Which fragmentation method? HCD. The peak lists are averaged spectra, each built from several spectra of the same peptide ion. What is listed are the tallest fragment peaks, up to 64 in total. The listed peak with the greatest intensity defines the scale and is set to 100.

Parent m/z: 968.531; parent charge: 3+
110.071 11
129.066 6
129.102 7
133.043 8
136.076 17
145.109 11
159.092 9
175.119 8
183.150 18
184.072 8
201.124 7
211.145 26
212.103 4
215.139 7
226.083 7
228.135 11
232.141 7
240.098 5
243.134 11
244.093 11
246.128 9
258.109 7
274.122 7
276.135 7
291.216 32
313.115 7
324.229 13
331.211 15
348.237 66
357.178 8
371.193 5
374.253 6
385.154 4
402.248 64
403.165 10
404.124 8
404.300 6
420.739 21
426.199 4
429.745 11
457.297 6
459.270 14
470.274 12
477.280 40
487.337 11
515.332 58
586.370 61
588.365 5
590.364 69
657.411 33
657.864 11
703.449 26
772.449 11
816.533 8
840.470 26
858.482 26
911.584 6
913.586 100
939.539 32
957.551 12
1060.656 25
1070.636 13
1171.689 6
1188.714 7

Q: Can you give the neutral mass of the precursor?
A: The expression (m/z − 1.00728) × 3 evaluates to 2902.571 Da.

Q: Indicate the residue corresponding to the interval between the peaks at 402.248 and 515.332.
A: The observed gap, 113.084, agrees with the residue mass of leucine or isoleucine (L/I), 113.084.

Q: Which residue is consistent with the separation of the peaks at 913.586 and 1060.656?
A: gap=147.070; residue=phenylalanine (F); residue mass=147.068

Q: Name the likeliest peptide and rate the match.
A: (+144.10)-SVAIAANSVLNEC(+57.02)LEQFPLILEGK(+144.10) [near certain]

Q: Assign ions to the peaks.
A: y7 = 913.586; y4 = 590.364; y2 = 348.237; b3 = 402.248; b5 = 586.370; b4 = 515.332; y3 = 477.280; b6 = 657.411; y1 = 291.216; b9-H2O = 939.539; b8 = 858.482; b8-H2O = 840.470; internal-PL = 211.145; y5 = 703.449; y8 = 1060.656; internal-PL-CO = 183.150; b2 = 331.211; y3-H2O = 459.270; internal-PLI = 324.229; b10 = 1070.636; b9 = 957.551; cleaved tag = 145.109; internal-LN = 228.135; a4 = 487.337; internal-LE = 243.134; internal-NE = 244.093; internal-EC(+57.02)L = 403.165; internal-C(+57.02)L-CO = 246.128; internal-LNE = 357.178; y6 = 816.533; imm. C(cam) = 133.043; internal-NEC(+57.02) = 404.124; internal-EQ = 258.109; internal-QF = 276.135; b1 = 232.141; internal-C(+57.02)L = 274.122; internal-LE-CO = 215.139; y9 = 1188.714; internal-NE-H2O = 226.083; a3 = 374.253; y9-NH3 = 1171.689; y7(2+) = 457.297; internal-EQ-H2O = 240.098; internal-LEQ = 371.193; internal-EC(+57.02)L-H2O = 385.154

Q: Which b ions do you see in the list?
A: b1, b2, b3, b4, b5, b6, b8, b9 and b10.

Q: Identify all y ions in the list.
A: y1, y2, y3, y4, y5, y6, y7, y8 and y9.